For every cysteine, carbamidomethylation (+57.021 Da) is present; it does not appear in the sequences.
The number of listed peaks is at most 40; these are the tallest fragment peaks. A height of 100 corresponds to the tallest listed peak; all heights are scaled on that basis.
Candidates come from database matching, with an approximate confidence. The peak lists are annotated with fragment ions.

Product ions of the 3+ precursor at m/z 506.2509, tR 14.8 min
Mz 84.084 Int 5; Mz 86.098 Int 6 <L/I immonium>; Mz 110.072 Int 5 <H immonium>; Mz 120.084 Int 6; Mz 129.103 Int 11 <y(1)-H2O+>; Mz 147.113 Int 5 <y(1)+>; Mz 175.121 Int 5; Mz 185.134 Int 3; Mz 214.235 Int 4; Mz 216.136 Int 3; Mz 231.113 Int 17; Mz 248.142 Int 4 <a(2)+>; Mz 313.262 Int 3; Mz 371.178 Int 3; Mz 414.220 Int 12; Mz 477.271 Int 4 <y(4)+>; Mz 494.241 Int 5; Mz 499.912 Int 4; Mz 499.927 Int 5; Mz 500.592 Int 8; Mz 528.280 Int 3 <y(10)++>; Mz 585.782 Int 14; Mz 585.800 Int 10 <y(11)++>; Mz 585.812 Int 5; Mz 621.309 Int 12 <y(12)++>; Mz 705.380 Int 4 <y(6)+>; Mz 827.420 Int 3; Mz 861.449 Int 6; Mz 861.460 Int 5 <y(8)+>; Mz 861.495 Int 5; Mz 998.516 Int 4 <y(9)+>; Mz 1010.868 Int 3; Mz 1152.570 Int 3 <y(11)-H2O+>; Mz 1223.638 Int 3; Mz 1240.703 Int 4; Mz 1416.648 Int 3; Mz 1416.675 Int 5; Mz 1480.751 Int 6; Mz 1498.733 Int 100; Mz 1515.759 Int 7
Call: QFAN[+0.9840]GHGVDLSKDK [firm]
Modifications: deamidation on N4 | Molecular formula: C65H101N19O23 | Calculated mass: 1515.7318 Da | Precursor error: -0.6 ppm | Matched intensity: 24% | Bonds covered: 8 of 13 | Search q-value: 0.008 | Protein match: Chaperone protein DnaK (dnaK, A0ABM9GXV1) | Location: 213-226 | Species: Streptomyces globisporus | Neutral mass: 1515.731 Da

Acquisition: Species of origin: Streptomyces globisporus. Sample details: material: mycelium; setting: rhizosphere isolate of wild medicinal plants; medium: ISP-4 broth; time: 3 days growth; extract: intracellular proteins, tryptic digest. Protein cleavage by trypsin. The instrument used was TripleTOF 5600.